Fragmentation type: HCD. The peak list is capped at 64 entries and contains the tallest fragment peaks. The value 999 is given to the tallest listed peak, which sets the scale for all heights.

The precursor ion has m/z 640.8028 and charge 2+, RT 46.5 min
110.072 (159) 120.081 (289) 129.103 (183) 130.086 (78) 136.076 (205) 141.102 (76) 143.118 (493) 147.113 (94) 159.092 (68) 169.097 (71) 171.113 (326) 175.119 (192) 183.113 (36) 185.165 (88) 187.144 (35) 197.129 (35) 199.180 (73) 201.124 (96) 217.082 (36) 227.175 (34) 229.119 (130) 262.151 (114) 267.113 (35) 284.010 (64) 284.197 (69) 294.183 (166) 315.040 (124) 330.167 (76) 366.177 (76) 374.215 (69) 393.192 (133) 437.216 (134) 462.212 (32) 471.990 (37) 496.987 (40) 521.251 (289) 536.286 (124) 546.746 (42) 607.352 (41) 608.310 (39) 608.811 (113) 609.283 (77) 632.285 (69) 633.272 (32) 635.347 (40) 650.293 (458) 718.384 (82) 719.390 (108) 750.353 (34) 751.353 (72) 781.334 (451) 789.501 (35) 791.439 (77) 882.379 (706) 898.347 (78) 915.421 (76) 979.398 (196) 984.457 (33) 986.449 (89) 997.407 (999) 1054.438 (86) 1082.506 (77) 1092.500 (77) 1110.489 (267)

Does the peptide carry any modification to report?
No modifications to list.

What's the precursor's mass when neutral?
In daltons, 1279.591, from (m/z − 1.00728) × 2.

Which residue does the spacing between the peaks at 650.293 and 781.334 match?
That is a gap of 131.041, so it matches methionine (M) (residue mass 131.040).

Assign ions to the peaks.
175.119 [y1]; 262.151 [y2]; 393.192 [y3]; 521.251 [y4]; 650.293 [y5]; 781.334 [y6]; 882.379 [y7]; 997.407 [y8]; 1110.489 [y9]; 171.113 [b2]; 284.197 [b3]; 633.272 [y5-NH3]; 979.398 [y8-H2O]; 546.746 [y9-H2O++]; 143.118 [a2]; 632.285 [parent-NH3++]; 199.180 [internal LL-CO]; 201.124 [internal LD-CO]; 217.082 [internal DT]; 227.175 [internal LL]; 229.119 [internal LD]; 330.167 [internal LDT]

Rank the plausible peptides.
{"GLLDTMEQMSR": "confident, 99%"}

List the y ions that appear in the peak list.
y1, y2, y3, y4, y5, y6, y7, y8 and y9.